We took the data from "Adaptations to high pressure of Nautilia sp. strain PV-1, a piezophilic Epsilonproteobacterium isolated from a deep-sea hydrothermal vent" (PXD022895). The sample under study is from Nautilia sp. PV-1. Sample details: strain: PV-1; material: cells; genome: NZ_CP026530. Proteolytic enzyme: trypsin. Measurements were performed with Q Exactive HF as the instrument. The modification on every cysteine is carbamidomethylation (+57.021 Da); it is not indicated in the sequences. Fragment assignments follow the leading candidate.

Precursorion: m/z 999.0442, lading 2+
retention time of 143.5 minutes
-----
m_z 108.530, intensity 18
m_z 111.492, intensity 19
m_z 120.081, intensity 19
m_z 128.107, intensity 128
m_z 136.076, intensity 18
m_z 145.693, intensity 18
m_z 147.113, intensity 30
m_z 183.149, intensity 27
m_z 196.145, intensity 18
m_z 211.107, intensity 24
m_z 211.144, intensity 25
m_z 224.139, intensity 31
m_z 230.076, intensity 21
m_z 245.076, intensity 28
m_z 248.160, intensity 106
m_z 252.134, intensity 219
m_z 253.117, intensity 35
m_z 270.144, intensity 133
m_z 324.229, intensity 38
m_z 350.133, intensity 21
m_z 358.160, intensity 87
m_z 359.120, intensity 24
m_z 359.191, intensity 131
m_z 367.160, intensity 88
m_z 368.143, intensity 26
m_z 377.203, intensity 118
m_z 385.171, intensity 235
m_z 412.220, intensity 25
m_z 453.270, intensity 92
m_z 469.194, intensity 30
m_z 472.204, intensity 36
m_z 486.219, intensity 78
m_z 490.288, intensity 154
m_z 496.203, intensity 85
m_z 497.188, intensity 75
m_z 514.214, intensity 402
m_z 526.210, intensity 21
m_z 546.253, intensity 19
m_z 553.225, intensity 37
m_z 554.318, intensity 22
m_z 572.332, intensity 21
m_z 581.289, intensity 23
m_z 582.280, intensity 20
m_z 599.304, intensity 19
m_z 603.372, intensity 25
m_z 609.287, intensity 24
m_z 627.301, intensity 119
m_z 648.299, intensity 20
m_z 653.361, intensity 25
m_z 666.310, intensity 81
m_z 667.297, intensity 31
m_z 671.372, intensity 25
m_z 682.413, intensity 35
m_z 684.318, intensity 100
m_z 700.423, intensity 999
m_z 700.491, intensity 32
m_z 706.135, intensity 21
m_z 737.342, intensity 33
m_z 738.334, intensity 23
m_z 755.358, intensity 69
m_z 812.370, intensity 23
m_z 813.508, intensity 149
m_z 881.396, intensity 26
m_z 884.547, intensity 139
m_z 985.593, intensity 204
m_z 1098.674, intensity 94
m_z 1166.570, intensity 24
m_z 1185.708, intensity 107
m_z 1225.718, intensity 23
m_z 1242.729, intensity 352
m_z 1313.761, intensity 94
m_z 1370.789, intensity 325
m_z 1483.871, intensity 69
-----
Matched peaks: nothing assigned
Assignment: unassigned